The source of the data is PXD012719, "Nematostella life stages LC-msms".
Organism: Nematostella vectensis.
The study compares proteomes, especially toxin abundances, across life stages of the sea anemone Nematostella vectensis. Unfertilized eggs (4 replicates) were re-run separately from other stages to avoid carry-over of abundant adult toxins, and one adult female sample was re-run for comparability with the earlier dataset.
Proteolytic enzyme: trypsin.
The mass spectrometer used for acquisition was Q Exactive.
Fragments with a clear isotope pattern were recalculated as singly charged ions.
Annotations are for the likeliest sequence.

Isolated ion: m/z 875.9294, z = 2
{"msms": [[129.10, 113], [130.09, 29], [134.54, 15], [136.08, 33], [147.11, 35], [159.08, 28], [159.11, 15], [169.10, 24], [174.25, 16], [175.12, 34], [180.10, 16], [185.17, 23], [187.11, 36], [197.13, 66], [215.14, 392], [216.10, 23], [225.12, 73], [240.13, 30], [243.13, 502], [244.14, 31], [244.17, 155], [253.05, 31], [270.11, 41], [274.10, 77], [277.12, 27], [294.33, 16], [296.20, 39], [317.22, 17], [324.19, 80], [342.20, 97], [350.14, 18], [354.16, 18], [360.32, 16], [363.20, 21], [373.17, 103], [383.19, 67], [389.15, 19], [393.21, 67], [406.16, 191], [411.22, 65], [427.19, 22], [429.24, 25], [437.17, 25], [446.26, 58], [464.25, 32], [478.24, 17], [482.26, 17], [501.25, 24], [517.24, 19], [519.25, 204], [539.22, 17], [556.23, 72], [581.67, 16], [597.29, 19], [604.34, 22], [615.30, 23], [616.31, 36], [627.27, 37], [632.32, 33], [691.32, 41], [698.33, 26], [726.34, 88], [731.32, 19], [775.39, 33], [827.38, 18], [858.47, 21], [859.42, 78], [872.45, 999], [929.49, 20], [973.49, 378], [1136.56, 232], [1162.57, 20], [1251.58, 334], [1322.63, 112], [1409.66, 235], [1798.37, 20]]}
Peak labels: 147.11 is y1+; 317.22 is y3+; 446.26 is y4+; 775.39 is y7+; 872.45 is y8+; 973.49 is y9+; 1136.56 is y10+; 1251.58 is y11+; 1322.63 is y12+; 1409.66 is y13+; 243.13 is b2+; 342.20 is b3+; 429.24 is b4+; 615.30 is b6+; 129.10 is y1-H2O+; 130.09 is y1-NH3+; 478.24 is y9-H2O++; 225.12 is b2-H2O+; 324.19 is b3-H2O+; 411.22 is b4-H2O+; 482.26 is b5-H2O+; 597.29 is b6-H2O+; 215.14 is a2+; 159.08 is internal SA; 159.11 is internal VS-CO; 169.10 is internal VS-H2O; 187.11 is internal VS; 274.10 is internal SAD; 350.14 is internal ADY; 373.17 is internal VSAD; 427.19 is internal PSNQ; 437.17 is internal SADY; 556.23 is internal PSNQE; 627.27 is internal PSNQEA; 136.08 is imm(Y)
Potential peptides:
- ELVSADYTPSNQEAVK, 99%
Mods: none
Formula: C75H119N19O29
Calculated mass: 1749.8421 Da
Error: +1.2 ppm
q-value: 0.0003
Protein: Nicotinamide N-methyltransferase (NEMVEDRAFT_v1g209258, A7SAG4)
Species: Nematostella vectensis